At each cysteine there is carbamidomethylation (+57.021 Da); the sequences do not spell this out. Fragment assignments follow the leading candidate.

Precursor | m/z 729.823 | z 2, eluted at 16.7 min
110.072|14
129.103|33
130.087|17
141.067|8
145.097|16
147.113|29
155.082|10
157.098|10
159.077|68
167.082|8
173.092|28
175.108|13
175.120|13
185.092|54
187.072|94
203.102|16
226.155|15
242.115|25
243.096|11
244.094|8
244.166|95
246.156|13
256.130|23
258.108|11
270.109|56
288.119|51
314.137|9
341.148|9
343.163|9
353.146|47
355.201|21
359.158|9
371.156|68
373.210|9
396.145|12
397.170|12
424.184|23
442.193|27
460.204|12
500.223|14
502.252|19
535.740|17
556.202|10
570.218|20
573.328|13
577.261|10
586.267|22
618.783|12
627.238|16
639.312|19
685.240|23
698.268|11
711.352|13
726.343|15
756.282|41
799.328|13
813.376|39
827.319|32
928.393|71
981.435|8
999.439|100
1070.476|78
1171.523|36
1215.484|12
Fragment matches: 999.439 (y9), 244.166 (y2), 187.072 (b2), 1070.476 (y10), 159.077 (a2), 371.156 (b4-H2O), 270.109 (b3-H2O), 185.092 (internal TT-H2O), 288.119 (b3), 813.376 (y7), 1171.523 (y11), 129.103 (y1-H2O), 147.113 (y1), 173.092 (internal AT), 442.193 (b5-H2O), 586.267 (y11++), 355.201 (y3-H2O), 639.312 (y5), 502.252 (y4), 130.087 (y1-NH3), 535.740 (y10++), 145.097 (internal AT-CO), 203.102 (internal TT), 726.343 (y6), 226.155 (y2-H2O), 500.223 (y9++), 110.072 (H immonium), 175.108 (internal TT-CO), 1215.484 (b12), 460.204 (b5), 258.108 (internal AAD), 155.082 (internal AT-H2O), 577.261 (y11-H2O++), 373.210 (y3), 359.158 (internal TAAD), 981.435 (y9-H2O)
Leading candidate: DATTAADSSHEEPK (0.99)
Intensity explained: 69% | Bonds covered: 11 of 13 | Species: Caenorhabditis elegans | Residues the ladder does not order: D1-A2, A6-D7

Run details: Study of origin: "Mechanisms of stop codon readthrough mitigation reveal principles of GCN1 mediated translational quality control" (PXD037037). Organisms in this study: Caenorhabditis elegans and Homo sapiens. Digestion of the proteins employed trypsin. Fragmentation by HCD; spectra measured on Q Exactive HF.